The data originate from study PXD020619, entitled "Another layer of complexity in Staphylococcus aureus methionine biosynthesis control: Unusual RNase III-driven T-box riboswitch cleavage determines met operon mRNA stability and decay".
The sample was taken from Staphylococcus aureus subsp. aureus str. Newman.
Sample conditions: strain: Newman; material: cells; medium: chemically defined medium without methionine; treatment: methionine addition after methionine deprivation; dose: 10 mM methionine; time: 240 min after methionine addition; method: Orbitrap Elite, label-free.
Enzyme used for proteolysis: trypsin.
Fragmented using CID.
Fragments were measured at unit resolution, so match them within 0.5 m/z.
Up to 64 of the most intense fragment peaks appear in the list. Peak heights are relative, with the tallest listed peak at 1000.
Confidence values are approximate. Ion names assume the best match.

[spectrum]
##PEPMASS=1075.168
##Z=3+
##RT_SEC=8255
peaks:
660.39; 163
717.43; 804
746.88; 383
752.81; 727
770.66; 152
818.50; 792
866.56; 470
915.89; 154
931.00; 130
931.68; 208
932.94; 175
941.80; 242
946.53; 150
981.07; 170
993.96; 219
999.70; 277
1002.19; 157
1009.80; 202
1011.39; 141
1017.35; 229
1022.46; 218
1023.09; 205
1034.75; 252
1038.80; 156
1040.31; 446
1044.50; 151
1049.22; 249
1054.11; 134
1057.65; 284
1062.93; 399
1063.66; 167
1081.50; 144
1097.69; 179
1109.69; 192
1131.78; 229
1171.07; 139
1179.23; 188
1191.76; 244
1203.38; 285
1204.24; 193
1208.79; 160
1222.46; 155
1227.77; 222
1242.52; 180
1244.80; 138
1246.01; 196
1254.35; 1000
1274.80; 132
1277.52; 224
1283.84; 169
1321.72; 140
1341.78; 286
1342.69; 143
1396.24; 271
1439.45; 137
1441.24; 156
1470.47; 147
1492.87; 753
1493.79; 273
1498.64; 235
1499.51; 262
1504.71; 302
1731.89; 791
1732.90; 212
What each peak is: 660.39 is y6; 717.43 is y7 +G; 818.50 is y8 +T; 931.68 is y9 +I; 1191.76 is y11 +EM; 1492.87 is y14 +PGF; 746.88 is y14(2+); 1171.07 is y21(2+); 1242.52 is b12; 1341.78 is b13 +V; 1731.89 is b16 +ENF; 866.56 is b16(2+); 1017.35 is b19(2+) +PGF; 1081.50 is b20(2+) +E; 1254.35 is b23(2+) +MIT; 1321.72 is y12-17; 1342.69 is b13 iso1; 1493.79 is y14 iso1; 1732.90 is b16 iso1
Ranked matches:
1) (+57.02)-GIPGGQMANTEEVENFPGFEMITGPDLSTK - 15%
2) GIPGGQM(+57.02)ANTEEVENFPGFEMITGPDLSTK - 10%
Precursor neutral mass: 3222.482 Da